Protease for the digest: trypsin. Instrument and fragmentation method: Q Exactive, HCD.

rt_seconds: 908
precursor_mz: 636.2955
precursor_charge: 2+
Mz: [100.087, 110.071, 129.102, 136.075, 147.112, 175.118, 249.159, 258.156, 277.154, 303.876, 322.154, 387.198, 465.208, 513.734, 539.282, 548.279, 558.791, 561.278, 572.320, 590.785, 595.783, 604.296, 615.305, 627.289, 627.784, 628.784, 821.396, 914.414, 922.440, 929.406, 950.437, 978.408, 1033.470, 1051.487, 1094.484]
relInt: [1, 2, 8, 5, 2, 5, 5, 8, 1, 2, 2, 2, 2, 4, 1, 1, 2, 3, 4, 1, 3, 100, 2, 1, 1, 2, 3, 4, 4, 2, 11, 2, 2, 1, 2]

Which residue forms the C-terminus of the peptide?
That is arginine (R).

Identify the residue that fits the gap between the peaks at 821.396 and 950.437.
They sit 129.041 apart, and that matches glutamate (E) (residue mass 129.043).

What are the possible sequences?
#1 YLC(cam)RVEEM(ox)R: secure

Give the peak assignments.
imm Y	136.08
y_1	175.12
a_2	249.16
y_2-CH4SO	258.16
b_2	277.15
y_2	322.15
y_3-CH4SO	387.20
precursor-CH4SO^2	604.30
y_5-CH4SO	615.31
precursor-H2O^2	627.29
precursor-NH3^2	627.78
b_6	821.40
a_7	922.44
b_7	950.44
y_7-NH3	978.41
b_8-CH4SO	1033.47

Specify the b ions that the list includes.
b2, b6 and b7.

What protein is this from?
NADH dehydrogenase [ubiquinone] iron-sulfur protein 2, mitochondrial (NDUFS2, O75306), residues 330 to 338.

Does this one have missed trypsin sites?
Uncut after R4; total 1.